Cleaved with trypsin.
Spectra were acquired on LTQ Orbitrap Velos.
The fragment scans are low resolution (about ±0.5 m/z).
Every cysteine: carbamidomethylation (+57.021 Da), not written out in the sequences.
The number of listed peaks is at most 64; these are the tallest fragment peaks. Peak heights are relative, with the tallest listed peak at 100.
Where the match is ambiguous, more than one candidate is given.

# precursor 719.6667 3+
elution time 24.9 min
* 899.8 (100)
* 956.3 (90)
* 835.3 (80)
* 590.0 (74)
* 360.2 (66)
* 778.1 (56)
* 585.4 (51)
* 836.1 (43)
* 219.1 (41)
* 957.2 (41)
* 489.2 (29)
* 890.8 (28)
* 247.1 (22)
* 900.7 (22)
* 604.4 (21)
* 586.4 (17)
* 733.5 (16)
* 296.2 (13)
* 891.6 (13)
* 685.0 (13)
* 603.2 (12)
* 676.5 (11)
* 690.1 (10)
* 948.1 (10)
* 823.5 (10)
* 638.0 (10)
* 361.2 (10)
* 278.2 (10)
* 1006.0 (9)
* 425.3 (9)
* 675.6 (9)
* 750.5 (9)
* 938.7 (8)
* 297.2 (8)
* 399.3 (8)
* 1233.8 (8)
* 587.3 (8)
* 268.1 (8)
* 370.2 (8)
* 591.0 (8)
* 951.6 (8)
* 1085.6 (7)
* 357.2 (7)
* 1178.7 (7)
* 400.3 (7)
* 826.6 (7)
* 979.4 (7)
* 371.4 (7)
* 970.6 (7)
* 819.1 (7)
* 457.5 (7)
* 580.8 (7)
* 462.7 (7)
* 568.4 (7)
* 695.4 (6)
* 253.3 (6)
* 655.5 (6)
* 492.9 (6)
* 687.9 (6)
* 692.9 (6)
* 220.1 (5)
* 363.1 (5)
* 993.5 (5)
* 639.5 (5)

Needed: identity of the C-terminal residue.
Arginine, R.

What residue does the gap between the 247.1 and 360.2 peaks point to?
Delta = 113.1; match: leucine or isoleucine (L/I) (residue mass 113.1).

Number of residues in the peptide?
20 residues in total.

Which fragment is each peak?
399.3 y3; 585.4 y5; 457.5 y8²⁺; 492.9 y9²⁺; 1178.7 y11; 590.0 y11²⁺; 675.6 y13²⁺; 778.1 y15²⁺; 835.3 y16²⁺; 899.8 y17²⁺; 956.3 y18²⁺; 247.1 b2; 360.2 b3; 489.2 b4; 603.2 b5; 750.5 b6; 979.4 b9; 568.4 y5-NH3; 580.8 y11-H2O²⁺; 695.4 y14-H2O²⁺; 733.5 b6-NH3; 219.1 a2; 361.2 b3 iso1; 586.4 y5 iso1

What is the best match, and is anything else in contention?
* M[+15.9949]VLENFGGDGHARGDSVSHR (0.99)

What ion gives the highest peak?
The ion y17²⁺ accounts for m/z 899.8: the last 17 residues (ENFGGDGHARGDSVSHR), charge 2+.

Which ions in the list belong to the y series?
y3, y5, y8, y9, y11, y13, y15, y16, y17 and y18.

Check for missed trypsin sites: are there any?
1 missed: after R13.

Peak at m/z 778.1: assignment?
The peak at m/z 778.1 is the ion y15²⁺, which here means the last 15 residues (FGGDGHARGDSVSHR), charge 2+.